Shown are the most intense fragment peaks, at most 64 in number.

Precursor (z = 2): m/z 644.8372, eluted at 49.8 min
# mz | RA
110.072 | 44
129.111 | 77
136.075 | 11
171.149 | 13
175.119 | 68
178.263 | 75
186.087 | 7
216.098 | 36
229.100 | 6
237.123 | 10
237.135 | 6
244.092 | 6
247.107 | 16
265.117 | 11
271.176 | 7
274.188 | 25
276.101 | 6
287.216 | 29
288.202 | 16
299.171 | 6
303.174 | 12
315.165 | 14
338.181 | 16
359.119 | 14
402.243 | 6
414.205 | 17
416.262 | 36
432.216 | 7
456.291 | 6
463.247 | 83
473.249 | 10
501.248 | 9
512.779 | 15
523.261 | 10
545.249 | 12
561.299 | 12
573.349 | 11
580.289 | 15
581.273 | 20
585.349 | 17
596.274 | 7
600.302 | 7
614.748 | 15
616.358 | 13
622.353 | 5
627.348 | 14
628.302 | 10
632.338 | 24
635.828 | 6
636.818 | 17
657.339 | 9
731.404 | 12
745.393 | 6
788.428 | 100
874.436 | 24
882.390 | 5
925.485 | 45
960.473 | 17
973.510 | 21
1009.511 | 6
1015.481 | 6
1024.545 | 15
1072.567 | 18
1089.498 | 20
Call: YTVHGVAGTEVR
Match probability: 99%
Modified residues: none
Theoretical neutral mass: 1287.6571 Da
Share of listed intensity explained: 45%
Organism: Rhizobium etli
Ion assignments: 110.072 imm H, 136.075 imm Y, 175.119 y1, 237.123 a2, 237.135 int VH, 247.107 b2-H2O, 265.117 b2, 274.188 y2, 338.181 int TVH, 463.247 y9^2, 473.249 a4, 501.248 b4, 512.779 y10^2, 561.299 y5, 632.338 y6, 635.828 precursor-H2O^2, 657.339 b6, 731.404 y7, 788.428 y8, 925.485 y9, 1015.481 b10, 1024.545 y10
Probable co-eluting peptide: SQVVENAQGSLR (2+), giving 216.098 b2, 288.202 y2, 315.165 b3, 745.393 y7, 874.436 y8, 973.510 y9

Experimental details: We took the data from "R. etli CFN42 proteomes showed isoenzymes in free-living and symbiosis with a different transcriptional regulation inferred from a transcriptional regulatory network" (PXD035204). In terms of species, the sample is from Rhizobium etli CFN 42. The sample: strain: CFN42; material: free-living cells; setting: free-living culture; time: 6 h growth; medium: minimal medium with ammonium chloride and succinate. Proteolysis was carried out with trypsin. The peptide ions were fragmented by HCD; the mass spectrometer was LTQ.